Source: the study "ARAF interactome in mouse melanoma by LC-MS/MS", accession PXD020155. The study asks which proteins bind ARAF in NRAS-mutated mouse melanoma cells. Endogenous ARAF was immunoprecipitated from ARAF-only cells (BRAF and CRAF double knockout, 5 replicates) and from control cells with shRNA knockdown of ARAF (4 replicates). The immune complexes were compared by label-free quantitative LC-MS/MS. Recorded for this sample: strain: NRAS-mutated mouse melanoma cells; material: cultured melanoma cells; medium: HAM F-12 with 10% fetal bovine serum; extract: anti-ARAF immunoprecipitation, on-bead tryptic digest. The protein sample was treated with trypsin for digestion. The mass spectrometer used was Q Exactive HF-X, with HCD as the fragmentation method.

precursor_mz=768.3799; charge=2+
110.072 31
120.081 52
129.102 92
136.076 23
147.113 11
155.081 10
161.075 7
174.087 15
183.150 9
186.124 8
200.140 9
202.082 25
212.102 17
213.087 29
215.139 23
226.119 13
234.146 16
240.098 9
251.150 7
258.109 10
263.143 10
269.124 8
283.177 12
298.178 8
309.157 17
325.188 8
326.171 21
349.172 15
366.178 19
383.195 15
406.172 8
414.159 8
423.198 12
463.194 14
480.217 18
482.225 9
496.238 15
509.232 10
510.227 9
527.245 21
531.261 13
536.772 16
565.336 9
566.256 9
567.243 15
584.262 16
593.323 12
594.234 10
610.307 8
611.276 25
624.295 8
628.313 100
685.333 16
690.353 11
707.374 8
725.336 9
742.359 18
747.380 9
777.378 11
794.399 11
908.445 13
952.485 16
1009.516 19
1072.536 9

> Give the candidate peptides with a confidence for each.
NSPDLGPIGGPPNGML
Match probability: 99%

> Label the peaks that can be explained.
y6 = 628.313, b2 = 202.082, y6-NH3 = 611.276, b5 = 527.245, int(PDL) = 326.171, y11 = 1009.516, int(GPPN) = 366.178, y8 = 742.359, int(GGP) = 212.102, int(PPN) = 309.157, y7 = 685.333, b6 = 584.262, y10 = 952.485, int(PDLG) = 383.195, a2 = 174.087, b6-NH3 = 567.243, b10 = 908.445, y5 = 531.261, b8 = 794.399, b8-NH3 = 777.378, y2 = 263.143, b5-H2O = 509.232, b5-NH3 = 510.227, y8-NH3 = 725.336, b6-H2O = 566.256, int(PNG) = 269.124, b4 = 414.159, int(GPIG) = 325.188

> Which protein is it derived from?
Pumilio homolog 2 (Pum2, Q80U58), residues 1051 to 1066.

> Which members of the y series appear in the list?
y2, y5, y6, y7, y8, y10 and y11.

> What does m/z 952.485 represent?
Identity of m/z 952.485: y10 - the last 10 residues (PIGGPPNGML), charge 1+.